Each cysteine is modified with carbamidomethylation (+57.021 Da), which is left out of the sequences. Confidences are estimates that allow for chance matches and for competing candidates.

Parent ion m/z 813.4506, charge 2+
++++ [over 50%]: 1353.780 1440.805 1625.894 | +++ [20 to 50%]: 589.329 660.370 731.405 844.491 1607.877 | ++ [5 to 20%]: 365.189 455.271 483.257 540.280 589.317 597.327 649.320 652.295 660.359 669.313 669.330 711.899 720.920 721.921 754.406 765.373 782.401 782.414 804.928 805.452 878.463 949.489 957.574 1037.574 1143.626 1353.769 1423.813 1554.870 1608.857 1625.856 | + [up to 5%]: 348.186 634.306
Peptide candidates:
#1 ANSPLGEILAAGLANSK: confident
Modifications: none
Monoisotopic mass: 1624.8784 Da
Explained intensity: 62%
Precursor neutral mass: 1624.887 Da
Peak assignments: 1625.894 -> parent, 1440.805 -> y15, 731.405 -> y8, 844.491 -> y9, 660.370 -> y7, 589.329 -> y6, 711.899 -> y15-H2O 2+, 957.574 -> y10, 878.463 -> b9-NH3, 1143.626 -> y12, 1353.769 -> y14, 540.280 -> b6, 949.489 -> b10-NH3, 1554.870 -> y16, 782.401 -> b8, 652.295 -> b7-NH3, 1037.574 -> b11, 754.406 -> a8, 669.313 -> b7, 765.373 -> b8-NH3, 483.257 -> b5, 804.928 -> parent-NH3 2+, 720.920 -> y15 2+, 348.186 -> y3

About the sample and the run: Digest: trypsin. MS/MS acquired on timsTOF HT.